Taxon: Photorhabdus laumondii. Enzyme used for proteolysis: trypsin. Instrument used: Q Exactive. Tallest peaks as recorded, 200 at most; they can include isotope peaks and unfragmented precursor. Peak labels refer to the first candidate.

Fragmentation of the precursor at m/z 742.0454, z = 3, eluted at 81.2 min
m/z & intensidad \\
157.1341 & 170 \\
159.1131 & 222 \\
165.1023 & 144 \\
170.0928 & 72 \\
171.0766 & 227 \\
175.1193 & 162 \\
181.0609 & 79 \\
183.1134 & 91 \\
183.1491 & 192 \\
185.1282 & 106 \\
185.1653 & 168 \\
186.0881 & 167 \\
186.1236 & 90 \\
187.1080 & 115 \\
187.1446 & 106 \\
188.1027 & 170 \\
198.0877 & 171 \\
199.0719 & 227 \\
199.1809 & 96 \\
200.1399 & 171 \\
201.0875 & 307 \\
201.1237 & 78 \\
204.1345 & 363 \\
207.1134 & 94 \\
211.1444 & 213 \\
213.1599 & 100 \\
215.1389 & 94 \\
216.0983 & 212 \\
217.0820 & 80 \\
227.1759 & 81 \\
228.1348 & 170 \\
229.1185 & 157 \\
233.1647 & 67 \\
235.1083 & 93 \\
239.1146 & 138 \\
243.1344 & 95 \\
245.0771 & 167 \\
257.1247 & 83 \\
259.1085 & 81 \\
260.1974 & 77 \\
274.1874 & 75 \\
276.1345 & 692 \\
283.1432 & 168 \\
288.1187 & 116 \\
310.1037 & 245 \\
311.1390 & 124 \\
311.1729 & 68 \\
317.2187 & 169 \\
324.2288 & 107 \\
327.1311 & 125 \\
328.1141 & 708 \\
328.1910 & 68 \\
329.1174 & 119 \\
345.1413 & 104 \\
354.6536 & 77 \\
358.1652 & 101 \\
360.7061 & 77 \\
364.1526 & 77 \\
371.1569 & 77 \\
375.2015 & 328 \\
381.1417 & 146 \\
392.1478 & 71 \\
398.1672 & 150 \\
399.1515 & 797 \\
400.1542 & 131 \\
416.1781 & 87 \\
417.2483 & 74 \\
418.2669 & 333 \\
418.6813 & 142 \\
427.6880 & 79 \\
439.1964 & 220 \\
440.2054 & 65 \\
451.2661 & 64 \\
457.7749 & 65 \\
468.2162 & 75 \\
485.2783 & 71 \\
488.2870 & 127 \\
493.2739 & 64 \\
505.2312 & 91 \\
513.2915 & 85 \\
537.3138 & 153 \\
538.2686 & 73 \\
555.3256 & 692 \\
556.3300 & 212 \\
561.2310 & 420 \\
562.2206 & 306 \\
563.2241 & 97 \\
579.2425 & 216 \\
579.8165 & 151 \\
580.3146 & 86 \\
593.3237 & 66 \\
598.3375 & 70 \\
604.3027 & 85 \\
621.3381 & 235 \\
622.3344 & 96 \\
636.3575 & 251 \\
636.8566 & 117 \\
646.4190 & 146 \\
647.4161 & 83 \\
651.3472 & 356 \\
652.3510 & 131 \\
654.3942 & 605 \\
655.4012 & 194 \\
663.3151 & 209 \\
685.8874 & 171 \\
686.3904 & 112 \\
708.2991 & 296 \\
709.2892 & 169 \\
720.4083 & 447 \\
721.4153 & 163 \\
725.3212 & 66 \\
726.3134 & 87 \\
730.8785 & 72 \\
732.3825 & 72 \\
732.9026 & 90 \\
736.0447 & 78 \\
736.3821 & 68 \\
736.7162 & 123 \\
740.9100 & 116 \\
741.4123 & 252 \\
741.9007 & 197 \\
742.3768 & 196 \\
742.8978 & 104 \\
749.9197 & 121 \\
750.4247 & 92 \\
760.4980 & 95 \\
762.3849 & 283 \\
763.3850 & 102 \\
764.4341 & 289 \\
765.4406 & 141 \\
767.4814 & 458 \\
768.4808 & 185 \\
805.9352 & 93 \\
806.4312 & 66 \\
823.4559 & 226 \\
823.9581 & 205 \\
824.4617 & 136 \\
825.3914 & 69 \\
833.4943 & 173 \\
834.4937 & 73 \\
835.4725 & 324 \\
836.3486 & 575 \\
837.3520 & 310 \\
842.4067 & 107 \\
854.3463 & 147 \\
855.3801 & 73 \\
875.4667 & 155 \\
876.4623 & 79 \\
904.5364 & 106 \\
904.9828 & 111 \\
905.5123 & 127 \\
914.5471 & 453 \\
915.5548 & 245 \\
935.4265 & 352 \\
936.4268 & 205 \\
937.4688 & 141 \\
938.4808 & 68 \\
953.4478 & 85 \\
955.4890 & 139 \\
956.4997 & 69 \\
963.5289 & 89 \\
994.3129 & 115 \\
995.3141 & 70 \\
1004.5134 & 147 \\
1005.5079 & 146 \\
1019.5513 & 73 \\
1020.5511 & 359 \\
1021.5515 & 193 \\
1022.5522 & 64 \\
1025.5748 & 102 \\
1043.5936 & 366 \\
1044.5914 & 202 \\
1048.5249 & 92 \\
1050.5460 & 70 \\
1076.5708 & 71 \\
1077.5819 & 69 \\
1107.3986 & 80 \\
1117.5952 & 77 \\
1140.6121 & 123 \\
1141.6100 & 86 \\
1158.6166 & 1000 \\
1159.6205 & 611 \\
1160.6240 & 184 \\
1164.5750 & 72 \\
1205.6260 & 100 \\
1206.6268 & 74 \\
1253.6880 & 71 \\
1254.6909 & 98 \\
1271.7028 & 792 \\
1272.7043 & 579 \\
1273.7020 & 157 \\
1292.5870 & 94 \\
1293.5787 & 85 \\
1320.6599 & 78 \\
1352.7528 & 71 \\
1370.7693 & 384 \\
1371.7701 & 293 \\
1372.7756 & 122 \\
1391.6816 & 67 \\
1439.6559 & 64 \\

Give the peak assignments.
y2 at 204.1345, y3 at 317.2187, y3++ at 159.1131, y4 at 418.2669, y5 at 555.3256, y6 at 654.3942, y7 at 767.4814, y8 at 914.5471, y8++ at 457.7749, y9 at 1043.5936, y10 at 1158.6166, y10++ at 579.8165, y11 at 1271.7028, y11++ at 636.3575, y12 at 1370.7693, y12++ at 685.8874, y13++ at 749.9197, y14++ at 823.4559, y15++ at 904.9828, b2 at 216.0983, b3 at 345.1413, b4 at 416.1781, b5 at 579.2425, b6 at 726.3134, y2-H2O at 186.1236, y2-NH3 at 187.1080, y4-NH3++ at 201.1237, y5-H2O at 537.3138, y9-H2O at 1025.5748, y9-H2O++ at 513.2915, y10-H2O at 1140.6121, y11-H2O at 1253.6880, y12-H2O at 1352.7528, b2-H2O at 198.0877, b2-NH3 at 199.0719, b3-H2O at 327.1311, b3-NH3 at 328.1141, b4-H2O at 398.1672, b4-NH3 at 399.1515, b5-H2O at 561.2310, b5-NH3 at 562.2206, b6-H2O at 708.2991, b6-NH3 at 709.2892, b8-H2O at 935.4265, b11-H2O at 1292.5870, b12-H2O at 1439.6559, a2 at 188.1027, p-H2O+++ at 736.0447, VL-CO internal at 185.1653, TL-CO internal at 187.1446, QV-CO internal at 200.1399, EA internal at 201.0875, AY-CO internal at 207.1134, VL internal at 213.1599, TL internal at 215.1389, SE internal at 217.0820, QV internal at 228.1348, LD internal at 229.1185, AY internal at 235.1083, HT internal at 239.1146, DE internal at 245.0771, FQ internal at 276.1345, YF-CO internal at 283.1432, SEA internal at 288.1187, YF internal at 311.1390, VLD internal at 328.1910, LDE internal at 358.1652, EAY internal at 364.1526, FQV internal at 375.2015, DEF internal at 392.1478, YFQ internal at 439.1964, IVHT internal at 451.2661, FQVL internal at 488.2870, LDEF internal at 505.2312, YFQV internal at 538.2686, b3-NH3 13C at 329.1174, b4-NH3 13C at 400.1542, YFQ internal 13C at 440.2054, y5 13C at 556.3300, b5-NH3 13C at 563.2241, y10++ 13C at 580.3146, y11++ 13C at 636.8566, y6 13C at 655.4012, y12++ 13C at 686.3904, p-H2O+++ 13C at 736.3821, p-H2O+++ 13C2 at 736.7162, y13++ 13C at 750.4247, y7 13C at 768.4808, y14++ 13C at 823.9581, y14++ 13C2 at 824.4617, y8 13C at 915.5548, b8-H2O 13C at 936.4268, y9 13C at 1044.5914, y10-H2O 13C at 1141.6100, y10 13C at 1159.6205, y10 13C2 at 1160.6240, y11-H2O 13C at 1254.6909, y11 13C at 1272.7043, y11 13C2 at 1273.7020, b11-H2O 13C at 1293.5787, y12 13C at 1371.7701, y12 13C2 at 1372.7756

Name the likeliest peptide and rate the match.
* QSEAYFQVLDEFIVHTLGK (very high, 99%)

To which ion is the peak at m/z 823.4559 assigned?
Ion: y14++. m/z: 823.4559. Corresponds to the last 14 residues (FQVLDEFIVHTLGK), charge 2+.